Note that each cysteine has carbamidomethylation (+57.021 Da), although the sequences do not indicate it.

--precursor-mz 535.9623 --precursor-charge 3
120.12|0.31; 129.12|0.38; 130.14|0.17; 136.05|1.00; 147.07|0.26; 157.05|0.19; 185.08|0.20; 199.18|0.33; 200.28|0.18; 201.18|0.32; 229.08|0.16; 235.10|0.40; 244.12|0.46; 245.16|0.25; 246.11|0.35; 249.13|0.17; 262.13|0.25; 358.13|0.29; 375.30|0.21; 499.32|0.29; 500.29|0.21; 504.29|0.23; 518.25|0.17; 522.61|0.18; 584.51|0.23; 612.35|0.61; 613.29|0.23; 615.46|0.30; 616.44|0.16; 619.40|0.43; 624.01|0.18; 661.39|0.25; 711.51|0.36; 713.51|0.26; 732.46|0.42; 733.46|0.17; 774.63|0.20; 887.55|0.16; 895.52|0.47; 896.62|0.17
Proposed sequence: KAELGIVYIDEIDK, probability 0.99
Modified residues: none; Chemical formula: C73H120N16O24; Matched intensity: 50%; Observed mass: 1604.865 Da; Order taken from the database: K1-G5
Peak assignments: 147.07: y1 +K, 262.13: y2 +D, 375.30: y3 +I, 504.29: y4 +E, 619.40: y5 +D, 732.46: y6 +I, 895.52: y7 +Y, 499.32: b5, 612.35: b6 +I, 711.51: b7 +V, 129.12: y1-18, 358.13: y3-17, 136.05: imm(Y), 613.29: b6 M+1, 733.46: y6 M+1, 896.62: y7 M+1

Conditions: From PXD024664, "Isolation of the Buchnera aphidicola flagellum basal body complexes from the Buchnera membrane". Biological source: Buchnera aphidicola str. APS (Acyrthosiphon pisum). Experimental condition: strain: APS (symbiont of Acyrthosiphon pisum); material: Buchnera cells isolated from pea aphids; host: Acyrthosiphon pisum line LSR1, 4th instar. Protein cleavage by trypsin. The instrument used was Orbitrap Fusion. Fragment tolerance: 0.5 m/z.